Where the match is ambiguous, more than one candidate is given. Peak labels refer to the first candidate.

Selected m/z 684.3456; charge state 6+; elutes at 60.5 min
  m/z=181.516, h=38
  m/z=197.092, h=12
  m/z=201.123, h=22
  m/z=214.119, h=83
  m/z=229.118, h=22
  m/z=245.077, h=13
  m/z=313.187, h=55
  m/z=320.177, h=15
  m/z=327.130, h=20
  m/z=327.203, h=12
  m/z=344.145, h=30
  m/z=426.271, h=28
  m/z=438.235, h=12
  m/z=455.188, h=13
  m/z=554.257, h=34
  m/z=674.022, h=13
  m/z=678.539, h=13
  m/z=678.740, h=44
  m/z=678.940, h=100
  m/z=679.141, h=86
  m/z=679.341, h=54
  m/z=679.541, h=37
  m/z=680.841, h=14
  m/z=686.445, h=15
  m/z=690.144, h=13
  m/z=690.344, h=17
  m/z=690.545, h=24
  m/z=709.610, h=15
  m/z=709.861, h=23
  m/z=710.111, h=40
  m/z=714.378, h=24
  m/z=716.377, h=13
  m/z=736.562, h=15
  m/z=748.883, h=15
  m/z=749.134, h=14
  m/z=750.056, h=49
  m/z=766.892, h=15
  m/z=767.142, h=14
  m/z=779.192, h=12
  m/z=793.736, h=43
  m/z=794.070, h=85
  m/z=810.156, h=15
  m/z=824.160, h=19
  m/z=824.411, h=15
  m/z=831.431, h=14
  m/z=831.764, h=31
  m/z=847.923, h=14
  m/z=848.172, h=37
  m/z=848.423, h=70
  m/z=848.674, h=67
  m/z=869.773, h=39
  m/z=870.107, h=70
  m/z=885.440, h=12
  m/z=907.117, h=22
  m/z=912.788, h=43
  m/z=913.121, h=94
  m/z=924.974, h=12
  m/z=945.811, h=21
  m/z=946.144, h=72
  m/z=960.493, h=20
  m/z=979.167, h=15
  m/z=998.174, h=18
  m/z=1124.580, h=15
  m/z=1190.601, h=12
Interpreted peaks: y3 +YQK 438.235 | b2 +VN 214.119 | b3 +V 313.187 | b4 +L 426.271 | b8 714.378 | b2-NH3 197.092
Candidates, best first:
1) VNVLSSGGPGGDAGVVEDLMTQVAHLKDELEVTHAHYQK, 60%

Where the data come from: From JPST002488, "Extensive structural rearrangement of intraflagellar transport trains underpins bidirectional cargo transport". This one is from Chlamydomonas reinhardtii. Sample conditions: strain: CC-4422 (dhc1b-3, mt+); genotype: dhc1b-3 temperature-sensitive dynein-2 heavy chain mutant; material: cilia; treatment: 34 °C for 10 hours, in situ DSSO cross-linking; medium: Tris-acetate-phosphate (TAP); extract: DSSO cross-linked peptides, size exclusion chromatography fraction; fraction: SEC B2. Digestion of the proteins employed trypsin. Run on Orbitrap Eclipse.